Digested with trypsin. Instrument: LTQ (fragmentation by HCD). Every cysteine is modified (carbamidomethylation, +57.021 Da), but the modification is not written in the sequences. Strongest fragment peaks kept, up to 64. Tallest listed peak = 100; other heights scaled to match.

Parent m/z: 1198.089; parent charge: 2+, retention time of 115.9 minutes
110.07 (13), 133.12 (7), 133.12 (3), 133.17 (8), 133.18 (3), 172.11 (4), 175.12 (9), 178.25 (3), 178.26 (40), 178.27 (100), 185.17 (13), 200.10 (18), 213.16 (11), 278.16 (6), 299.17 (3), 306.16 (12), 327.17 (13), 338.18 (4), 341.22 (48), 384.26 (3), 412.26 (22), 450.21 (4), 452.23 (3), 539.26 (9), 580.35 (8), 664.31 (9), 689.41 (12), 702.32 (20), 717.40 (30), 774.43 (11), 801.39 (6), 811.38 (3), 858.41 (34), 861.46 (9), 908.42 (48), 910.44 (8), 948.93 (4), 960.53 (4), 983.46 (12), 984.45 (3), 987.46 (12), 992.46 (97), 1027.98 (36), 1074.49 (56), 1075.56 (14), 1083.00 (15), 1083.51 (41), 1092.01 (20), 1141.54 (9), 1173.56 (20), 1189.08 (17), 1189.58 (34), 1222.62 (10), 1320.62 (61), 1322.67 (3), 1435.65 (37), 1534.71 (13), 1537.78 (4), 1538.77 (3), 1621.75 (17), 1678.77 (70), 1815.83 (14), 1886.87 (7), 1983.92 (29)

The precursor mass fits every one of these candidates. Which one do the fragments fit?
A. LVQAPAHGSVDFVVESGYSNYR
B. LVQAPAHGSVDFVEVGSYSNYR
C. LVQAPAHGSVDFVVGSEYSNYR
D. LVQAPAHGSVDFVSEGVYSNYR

D (LVQAPAHGSVDFVSEGVYSNYR). The matched b and y ions number 31 for A, 31 for B, 31 for C and 34 for D.

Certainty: 99%
Fragment annotation: 110.07 [H immonium], 172.11 [internal QA-CO], 175.12 [y1], 185.17 [a2], 200.10 [internal QA], 213.16 [b2], 299.17 [internal VQA], 306.16 [internal PAH], 338.18 [y2], 341.22 [b3], 384.26 [a4], 412.26 [b4], 450.21 [internal PAHGS], 452.23 [y3], 539.26 [y4], 580.35 [b6], 689.41 [a7], 702.32 [y5], 717.40 [b7], 774.43 [b8], 801.39 [y6], 811.38 [y14²⁺], 858.41 [y7], 861.46 [b9], 908.42 [y16²⁺], 960.53 [b10], 983.46 [y18-H2O²⁺], 987.46 [y8], 992.46 [y18²⁺], 1027.98 [y19²⁺], 1074.49 [y9], 1075.56 [b11], 1083.00 [y20-H2O²⁺], 1083.51 [y20-NH3²⁺], 1092.01 [y20²⁺], 1141.54 [y21²⁺], 1173.56 [y10], 1189.08 [precursor-H2O²⁺], 1189.58 [precursor-NH3²⁺], 1222.62 [b12], 1320.62 [y11], 1435.65 [y12], 1534.71 [y13], 1621.75 [y14], 1678.77 [y15], 1815.83 [y16], 1886.87 [y17], 1983.92 [y18]